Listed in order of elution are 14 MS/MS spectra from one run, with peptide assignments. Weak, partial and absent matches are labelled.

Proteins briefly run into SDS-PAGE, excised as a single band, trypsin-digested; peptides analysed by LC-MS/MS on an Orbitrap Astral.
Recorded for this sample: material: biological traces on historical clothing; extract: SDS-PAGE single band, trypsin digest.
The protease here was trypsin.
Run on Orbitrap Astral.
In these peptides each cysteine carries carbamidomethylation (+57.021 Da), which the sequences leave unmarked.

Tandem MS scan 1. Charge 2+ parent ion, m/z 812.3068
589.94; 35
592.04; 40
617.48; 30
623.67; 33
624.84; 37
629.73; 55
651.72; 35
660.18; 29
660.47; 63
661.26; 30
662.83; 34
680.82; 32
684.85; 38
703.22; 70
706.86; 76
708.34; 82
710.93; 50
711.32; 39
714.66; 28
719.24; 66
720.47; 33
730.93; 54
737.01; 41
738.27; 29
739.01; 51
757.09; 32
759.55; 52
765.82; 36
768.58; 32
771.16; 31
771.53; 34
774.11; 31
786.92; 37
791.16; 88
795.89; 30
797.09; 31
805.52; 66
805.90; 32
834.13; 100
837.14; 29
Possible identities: no confident match

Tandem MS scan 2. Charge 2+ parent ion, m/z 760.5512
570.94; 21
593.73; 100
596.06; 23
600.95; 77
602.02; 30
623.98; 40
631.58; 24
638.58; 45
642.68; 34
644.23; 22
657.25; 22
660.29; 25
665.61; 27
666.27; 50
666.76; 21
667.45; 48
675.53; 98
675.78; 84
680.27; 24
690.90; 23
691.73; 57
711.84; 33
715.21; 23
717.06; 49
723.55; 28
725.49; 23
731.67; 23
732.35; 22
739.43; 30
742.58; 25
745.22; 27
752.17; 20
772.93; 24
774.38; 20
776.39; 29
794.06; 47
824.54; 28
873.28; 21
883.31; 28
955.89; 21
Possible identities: no confident match

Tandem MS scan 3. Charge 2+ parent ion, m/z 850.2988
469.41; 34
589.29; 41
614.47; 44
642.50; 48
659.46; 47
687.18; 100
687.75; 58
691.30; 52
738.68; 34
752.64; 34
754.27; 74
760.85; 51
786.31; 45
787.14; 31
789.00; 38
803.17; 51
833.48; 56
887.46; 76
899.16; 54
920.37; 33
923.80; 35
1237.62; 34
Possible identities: unknown

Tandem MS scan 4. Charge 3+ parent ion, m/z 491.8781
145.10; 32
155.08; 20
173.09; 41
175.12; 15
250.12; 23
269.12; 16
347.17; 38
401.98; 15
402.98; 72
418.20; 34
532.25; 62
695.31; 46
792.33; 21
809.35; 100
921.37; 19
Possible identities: none found
A peptide near this m/z would explain some peaks: ATNYNAGDR (2+, m/z 491.22): b2 173.09, y1 175.12, y3 347.17, y4 418.20, y5 532.25, y6 695.31, y7 809.35

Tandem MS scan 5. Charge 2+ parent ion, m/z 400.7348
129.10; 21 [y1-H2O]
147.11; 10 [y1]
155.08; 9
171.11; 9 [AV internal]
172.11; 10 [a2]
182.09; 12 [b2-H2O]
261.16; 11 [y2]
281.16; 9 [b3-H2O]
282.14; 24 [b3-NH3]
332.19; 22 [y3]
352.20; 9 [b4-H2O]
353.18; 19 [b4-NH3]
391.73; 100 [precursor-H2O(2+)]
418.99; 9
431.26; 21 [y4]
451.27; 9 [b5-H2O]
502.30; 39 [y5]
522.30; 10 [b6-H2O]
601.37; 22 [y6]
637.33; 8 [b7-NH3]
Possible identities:
* QAVAVANK (high, 99%)

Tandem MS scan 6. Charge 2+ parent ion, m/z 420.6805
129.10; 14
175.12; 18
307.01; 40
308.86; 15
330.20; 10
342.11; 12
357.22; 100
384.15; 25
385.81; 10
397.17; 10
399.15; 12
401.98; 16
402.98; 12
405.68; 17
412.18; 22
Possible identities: no reliable match

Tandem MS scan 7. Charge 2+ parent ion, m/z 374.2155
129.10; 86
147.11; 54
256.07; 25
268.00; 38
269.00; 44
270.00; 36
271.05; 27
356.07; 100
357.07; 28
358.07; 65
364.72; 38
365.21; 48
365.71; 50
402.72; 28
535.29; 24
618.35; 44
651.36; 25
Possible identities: no confident match

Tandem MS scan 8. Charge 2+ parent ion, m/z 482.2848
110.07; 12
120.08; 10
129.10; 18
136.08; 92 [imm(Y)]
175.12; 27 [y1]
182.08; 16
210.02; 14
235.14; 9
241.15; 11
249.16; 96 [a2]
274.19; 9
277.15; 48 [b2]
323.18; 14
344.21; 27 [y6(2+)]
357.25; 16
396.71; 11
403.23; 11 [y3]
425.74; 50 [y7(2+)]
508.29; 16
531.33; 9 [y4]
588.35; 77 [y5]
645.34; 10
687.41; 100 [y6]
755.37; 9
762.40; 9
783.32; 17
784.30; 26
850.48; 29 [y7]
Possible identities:
* IYVGKVER (fairly high, 95%)

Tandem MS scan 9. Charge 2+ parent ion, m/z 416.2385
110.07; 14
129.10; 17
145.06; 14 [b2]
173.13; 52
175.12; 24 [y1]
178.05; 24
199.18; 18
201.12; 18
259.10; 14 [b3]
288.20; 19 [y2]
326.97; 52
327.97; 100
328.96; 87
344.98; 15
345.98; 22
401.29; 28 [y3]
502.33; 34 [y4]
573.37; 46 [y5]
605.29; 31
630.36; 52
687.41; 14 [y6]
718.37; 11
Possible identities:
* SGNATILR (high, 98%)

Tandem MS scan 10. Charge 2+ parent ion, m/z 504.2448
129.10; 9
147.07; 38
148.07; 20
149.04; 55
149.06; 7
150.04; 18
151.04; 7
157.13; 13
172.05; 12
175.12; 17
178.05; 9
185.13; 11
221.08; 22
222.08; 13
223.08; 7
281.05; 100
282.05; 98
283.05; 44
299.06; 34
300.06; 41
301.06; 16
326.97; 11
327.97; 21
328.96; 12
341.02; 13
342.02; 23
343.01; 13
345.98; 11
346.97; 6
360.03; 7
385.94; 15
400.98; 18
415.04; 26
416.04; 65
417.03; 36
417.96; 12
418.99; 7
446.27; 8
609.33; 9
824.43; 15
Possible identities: no confident match

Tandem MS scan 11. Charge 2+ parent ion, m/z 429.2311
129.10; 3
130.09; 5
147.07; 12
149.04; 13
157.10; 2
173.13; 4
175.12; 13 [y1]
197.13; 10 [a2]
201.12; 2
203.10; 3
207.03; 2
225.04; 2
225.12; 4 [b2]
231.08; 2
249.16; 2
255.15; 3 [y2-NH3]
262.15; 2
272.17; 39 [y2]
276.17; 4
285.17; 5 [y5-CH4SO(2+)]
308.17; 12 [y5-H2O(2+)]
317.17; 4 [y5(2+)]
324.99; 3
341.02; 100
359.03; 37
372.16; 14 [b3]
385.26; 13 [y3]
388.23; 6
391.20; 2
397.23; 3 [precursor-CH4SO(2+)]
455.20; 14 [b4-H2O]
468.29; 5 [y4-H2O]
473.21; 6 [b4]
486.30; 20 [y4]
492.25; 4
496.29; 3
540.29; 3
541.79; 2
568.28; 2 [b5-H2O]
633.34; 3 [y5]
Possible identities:
* (-17.03)-QLM(+15.99)TIPR (very low, 35%)
* (-17.03)-QLM(+15.99)ITPR (very low, 20%)
* other (low, 45%)
These differ by one swap of neighbours.

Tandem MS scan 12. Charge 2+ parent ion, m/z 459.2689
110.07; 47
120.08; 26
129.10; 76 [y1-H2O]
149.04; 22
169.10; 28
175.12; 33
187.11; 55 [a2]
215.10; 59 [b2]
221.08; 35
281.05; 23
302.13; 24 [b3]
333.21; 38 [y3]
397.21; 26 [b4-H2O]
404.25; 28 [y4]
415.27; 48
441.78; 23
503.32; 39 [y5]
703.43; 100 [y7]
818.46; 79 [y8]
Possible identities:
* VDSLVASVK (high, 98%)

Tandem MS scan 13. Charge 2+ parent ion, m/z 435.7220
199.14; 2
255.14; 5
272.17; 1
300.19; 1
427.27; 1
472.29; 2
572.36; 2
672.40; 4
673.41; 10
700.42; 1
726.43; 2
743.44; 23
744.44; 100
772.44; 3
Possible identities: no reliable match

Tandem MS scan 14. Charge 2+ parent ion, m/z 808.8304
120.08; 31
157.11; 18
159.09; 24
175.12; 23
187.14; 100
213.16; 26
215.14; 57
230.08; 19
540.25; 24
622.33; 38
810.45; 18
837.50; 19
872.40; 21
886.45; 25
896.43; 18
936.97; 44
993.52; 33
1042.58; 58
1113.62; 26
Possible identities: no reliable match